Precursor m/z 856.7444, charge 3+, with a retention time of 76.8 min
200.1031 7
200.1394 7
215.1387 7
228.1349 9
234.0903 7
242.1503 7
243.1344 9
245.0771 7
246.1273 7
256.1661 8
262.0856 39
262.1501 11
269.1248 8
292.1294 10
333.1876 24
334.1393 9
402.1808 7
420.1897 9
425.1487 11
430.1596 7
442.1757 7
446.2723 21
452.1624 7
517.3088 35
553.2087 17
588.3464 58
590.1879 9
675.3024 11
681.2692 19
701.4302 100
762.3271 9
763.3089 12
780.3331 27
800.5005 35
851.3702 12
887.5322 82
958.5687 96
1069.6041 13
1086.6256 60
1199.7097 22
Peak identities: y2+ at 262.1501; y3+ at 333.1876; y4+ at 446.2723; y5+ at 517.3088; y6+ at 588.3464; y7+ at 701.4302; y8+ at 800.5005; y9+ at 887.5322; y10+ at 958.5687; y11+ at 1086.6256; y12+ at 1199.7097; b2+ at 262.0856; b3+ at 425.1487; b4+ at 553.2087; b5+ at 681.2692; b6+ at 780.3331; b7+ at 851.3702; y11-NH3+ at 1069.6041; b6-H2O+ at 762.3271; b6-NH3+ at 763.3089; a2+ at 234.0903; int QA at 200.1031; int QV-CO at 200.1394; int QV at 228.1349; int LQ at 242.1503; int DE at 245.0771; int IAA at 256.1661; int YQ at 292.1294; int C[Carbamidomethyl]LQ at 402.1808; int YQQ at 420.1897; int ADEN at 430.1596; int C[Carbamidomethyl]YQ at 452.1624
Putative peptide: TC[Carbamidomethyl]YQQVADENC[Carbamidomethyl]LQASVIAALASR (99%)
Calculated monoisotopic mass: 2567.2108 Da
Precursor mass error: +0.2 ppm
Share of listed intensity explained: 92%
From protein: Lysozyme g (RRG08_042267, A0AAE1E051)
Residues: 101-123
Stretches of unproven order: T1-C2, D8-C11, S22-R23

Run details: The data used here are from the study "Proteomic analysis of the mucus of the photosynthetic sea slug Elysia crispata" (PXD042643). Derived from Elysia crispata. Recorded for this sample: material: mucus; time: adult. The proteins were cleaved with trypsin. MS2 spectra: HCD, acquired on Q Exactive.